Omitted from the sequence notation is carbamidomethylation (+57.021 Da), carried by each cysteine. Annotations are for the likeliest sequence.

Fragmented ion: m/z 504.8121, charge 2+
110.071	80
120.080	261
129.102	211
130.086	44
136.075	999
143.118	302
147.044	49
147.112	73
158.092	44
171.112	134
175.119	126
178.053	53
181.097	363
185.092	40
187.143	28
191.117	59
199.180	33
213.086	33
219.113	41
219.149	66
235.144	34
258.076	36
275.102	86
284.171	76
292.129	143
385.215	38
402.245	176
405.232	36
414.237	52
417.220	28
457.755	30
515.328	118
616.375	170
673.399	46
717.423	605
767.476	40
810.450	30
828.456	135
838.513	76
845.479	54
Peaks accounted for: imm(H) (110.071) | y1-H2O (129.102) | y1-NH3 (130.086) | a2 (143.118) | y1 (147.112) | b2 (171.112) | y2 (284.171) | y7 (767.476) | y8 (838.513)
Interpretation: GIAGTILVHK (prob. 0.90)
Molecular formula: C46H81N13O12
Cleavages seen: 4 of 9
Precursor neutral mass: 1007.610 Da
Apparently also in the isolation window: YQTTLGGLR, charge 2, m/z 504.78; its peaks: y1 (175.119) | b2 (292.129) | y4 (402.245) | y5 (515.328) | y6 (616.375) | y7 (717.423) | y8 (845.479)

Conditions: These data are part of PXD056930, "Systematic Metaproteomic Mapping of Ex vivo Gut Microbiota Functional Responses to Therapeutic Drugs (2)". Ex vivo fecal microbiota cultured with drugs; proteins trypsin-digested; label-free nanoLC-MS/MS on C18 tip column, 1 h gradient, Orbitrap Exploris 480, DDA top-15 HCD. The sample: organism: human gut metagenome; material: feces (ex vivo cultured gut microbiota). Enzyme used for proteolysis: trypsin. The instrument was Orbitrap Exploris 480, and the fragmentation method was HCD.